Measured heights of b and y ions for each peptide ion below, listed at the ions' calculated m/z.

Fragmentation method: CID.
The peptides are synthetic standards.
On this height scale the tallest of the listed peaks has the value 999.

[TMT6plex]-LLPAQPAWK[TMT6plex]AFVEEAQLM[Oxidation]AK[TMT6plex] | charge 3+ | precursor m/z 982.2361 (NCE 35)
343.2543	136	b1
376.2757	91	y1
447.3128	91	y2
456.3383	318	b2
594.3483	45	y3
707.4323	45	y4
732.4606	182	b9++
752.4868	182	b5
767.9791	182	b10++
835.4909	45	y5
841.5134	182	b11++
891.0475	182	b12++
906.5280	91	y6
955.5688	318	b13++
1020.0901	136	b14++
1035.5706	45	y7
1055.6086	136	b15++
1097.1107	136	y15++
1119.6379	136	b16++
1164.6132	91	y8
1176.1801	227	b17++
1245.1849	999	y18++
1249.6978	45	b18++
1263.6816	45	y9
1285.2163	45	b19++
1301.7271	227	y19++
1410.7500	45	y10
1481.7871	45	y11

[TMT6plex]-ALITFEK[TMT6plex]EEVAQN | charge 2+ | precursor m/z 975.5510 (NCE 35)
301.2073	70	b1
414.2914	160	b2
523.7876	10	y7++
527.3754	160	b3
560.2675	20	y5
588.3089	30	y8++
628.4232	70	b4
631.3997	90	b7++
661.8431	40	y9++
689.3101	30	y6
695.9210	320	b8++
712.3669	30	y10++
760.4423	679	b9++
768.9090	50	y11++
775.4915	70	b5
809.9764	999	b10++
825.4510	30	y12++
845.4950	679	b11++
904.5341	130	b6
909.5243	609	b12++
1046.5680	80	y7
1175.6106	50	y8
1261.7920	50	b7
1322.6790	60	y9
1390.8346	120	b8
1423.7267	70	y10
1519.8772	50	b9
1536.8107	40	y11
1618.9457	30	b10
1649.8948	20	y12
1689.9828	30	b11

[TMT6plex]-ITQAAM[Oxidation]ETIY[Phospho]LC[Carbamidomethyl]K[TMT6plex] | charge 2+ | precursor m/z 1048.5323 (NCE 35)
343.2543	140	b1
376.2757	270	y1
444.3019	110	b2
536.3064	240	y2
572.3605	350	b3
618.3008	10	y7++
643.3976	340	b4
649.3904	230	y3
714.4348	420	b5
861.4702	180	b6
877.4088	20	y12++
892.4201	430	y4
990.5128	999	b7
1005.5042	350	y5
1091.5604	110	b8
1106.5519	300	y6
1204.6445	160	b9
1235.5945	60	y7
1382.6299	100	y8
1447.6742	70	b10
1453.6670	150	y9
1524.7041	130	y10
1560.7582	70	b11
1652.7627	10	y11
1720.7888	50	b12
1753.8103	100	y12

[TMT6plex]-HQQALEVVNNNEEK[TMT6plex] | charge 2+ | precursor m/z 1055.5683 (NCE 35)
367.2291	160	b1
376.2757	260	y1
495.2877	200	b2
505.3183	200	y2
623.3463	410	b3
624.8485	20	b9++
634.3609	80	y3
652.3382	20	y9++
694.3834	460	b4
708.8802	10	y10++
744.3988	10	y11++
748.4039	210	y4
807.4675	519	b5
808.4281	240	y12++
862.4468	270	y5
936.5101	819	b6
976.4897	999	y6
1035.5785	529	b7
1075.5581	619	y7
1134.6469	420	b8
1174.6266	500	y8
1248.6898	180	b9
1303.6691	380	y9
1362.7328	140	b10
1416.7532	190	y10
1476.7756	50	b11
1487.7903	240	y11
1605.8182	40	b12
1615.8489	90	y12
1734.8608	200	b13
1743.9075	90	y13

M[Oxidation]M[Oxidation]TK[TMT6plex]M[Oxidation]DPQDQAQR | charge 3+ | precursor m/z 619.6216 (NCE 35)
295.0781	92	b2
303.1775	46	y2
374.2146	77	y3
377.1955	123	b4++
396.1258	46	b3
421.7094	599	y7++
450.7132	108	b5++
479.2229	31	y8++
502.2732	292	y4
508.2266	983	b6++
552.7405	46	y9++
556.7530	138	b7++
678.2958	154	b9++
731.3695	138	y10++
742.3251	31	b10++
745.3588	61	y6
753.3837	31	b4
777.8436	46	b11++
781.8934	369	y11++
841.8729	46	b12++
842.4115	999	y7
855.4111	15	y12++
957.4385	108	y8
1015.4460	123	b6
1104.4739	61	y9

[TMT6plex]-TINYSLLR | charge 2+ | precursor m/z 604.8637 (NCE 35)
175.1190	240	y1
244.6632	30	y4++
288.2030	210	y2
326.1949	20	y5++
331.2179	200	b1
383.2163	20	y6++
401.2871	120	y3
444.3019	559	b2
488.3191	180	y4
558.3448	370	b3
651.3824	190	y5
721.4082	270	b4
765.4254	300	y6
808.4402	430	b5
878.5094	380	y7
921.5243	999	b6
1034.6084	789	b7

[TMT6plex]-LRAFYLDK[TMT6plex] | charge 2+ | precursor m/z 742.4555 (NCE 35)
343.2543	20	b1
359.2341	30	b4++
376.2757	749	y1
457.7629	60	y5++
491.3027	60	y2
497.3078	10	b6++
499.3554	60	b2
554.8213	230	b7++
570.3925	20	b3
571.3320	30	y7++
604.3867	40	y3
717.4609	30	b4
767.4501	50	y4
880.5242	30	b5
914.5185	50	y5
985.5556	130	y6
993.6083	70	b6
1108.6353	999	b7
1141.6567	10	y7

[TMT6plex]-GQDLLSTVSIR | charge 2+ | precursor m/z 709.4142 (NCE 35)
287.1917	30	b1
288.2030	10	y2
375.2350	50	y3
415.2502	80	b2
474.3035	50	y4
530.2772	999	b3
575.3511	30	y5
643.3613	170	b4
662.3832	130	y6
756.4453	200	b5
775.4672	100	y7
843.4774	70	b6
888.5513	849	y8
944.5250	60	b7
1003.5782	80	y9
1043.5934	90	b8
1130.6255	100	b9
1131.6368	60	y10
1243.7096	70	b10

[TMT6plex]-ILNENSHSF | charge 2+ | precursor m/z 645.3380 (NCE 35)
253.1183	20	y2
343.2543	30	b1
390.1772	50	y3
456.3383	20	b2
477.2092	20	y4
519.2825	300	b7++
562.7985	999	b8++
570.3813	20	b3
591.2521	30	y5
699.4238	70	b4
813.4668	110	b5
834.3376	10	y7
900.4988	290	b6
947.4218	20	y8
1037.5577	40	b7

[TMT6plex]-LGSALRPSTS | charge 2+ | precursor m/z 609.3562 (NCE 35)
207.0975	20	y2
343.2543	180	b1
391.1823	140	y4
400.2757	150	b2
414.2687	599	b6++
462.7950	20	b7++
487.3078	100	b3
506.3111	300	b8++
547.2834	310	y5
556.8349	999	b9++
558.3448	260	b4
660.3675	40	y6
671.4290	210	b5
731.4046	70	y7
818.4366	70	y8
827.5300	140	b6
875.4581	500	y9

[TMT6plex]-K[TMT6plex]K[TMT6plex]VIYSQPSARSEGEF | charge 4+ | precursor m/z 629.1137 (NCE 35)
315.5669	20	b2+++
348.5897	40	b3+++
386.2843	70	b4+++
440.6388	100	b5+++
469.6495	130	b6+++
472.8466	10	b2++
481.1929	10	y4
490.2276	70	y9++
512.3356	729	b7+++
522.3809	30	b3++
544.6866	20	b8+++
568.2249	10	y5
573.6973	50	b9+++
578.9229	30	b4++
597.7729	20	y11++
649.4100	20	b11+++
660.4545	40	b5++
679.3046	10	y12++
703.9706	120	b6++
721.4349	60	b13+++
740.4420	100	b14+++
767.9998	310	b7++
783.4562	999	b15+++
785.3808	20	y14++
795.3632	30	y7
882.3952	40	y8
979.4479	280	y9